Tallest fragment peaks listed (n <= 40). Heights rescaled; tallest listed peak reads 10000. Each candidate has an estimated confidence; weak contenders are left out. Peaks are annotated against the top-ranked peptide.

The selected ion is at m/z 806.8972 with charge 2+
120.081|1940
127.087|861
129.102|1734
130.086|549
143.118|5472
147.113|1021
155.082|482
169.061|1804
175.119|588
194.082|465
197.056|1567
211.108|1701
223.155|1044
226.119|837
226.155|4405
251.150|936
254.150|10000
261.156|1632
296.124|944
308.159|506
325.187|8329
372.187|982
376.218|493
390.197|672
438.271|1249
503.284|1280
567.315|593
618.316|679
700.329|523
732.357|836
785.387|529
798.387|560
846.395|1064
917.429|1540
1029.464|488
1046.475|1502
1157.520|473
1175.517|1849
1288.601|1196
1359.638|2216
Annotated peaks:
m/z 147.113: y1
m/z 261.156: y2
m/z 390.197: y3
m/z 503.284: y4
m/z 732.357: y6
m/z 846.395: y7
m/z 917.429: y8
m/z 1046.475: y9
m/z 1175.517: y10
m/z 1288.601: y11
m/z 1359.638: y12
m/z 254.150: b2
m/z 325.187: b3
m/z 438.271: b4
m/z 567.315: b5
m/z 129.102: y1-H2O
m/z 130.086: y1-NH3
m/z 372.187: y3-H2O
m/z 308.159: b3-NH3
m/z 226.155: a2
m/z 798.387: prec-NH3^2
Peptide call: [Delta:H(2)C(2)]-VQALEEANNDLENK
Certainty: highly likely
PTMs: an acetaldehyde adduct on the N-terminus
Precursor mass error: +3.6 ppm
Matched intensity: 67%
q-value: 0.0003
Precursor neutral mass: 1611.780 Da

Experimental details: In terms of species, the sample is from Plasmodium falciparum 3D7. The enzyme used for digestion was trypsin. Acquisition details: instrument Q Exactive HF, fragmentation HCD.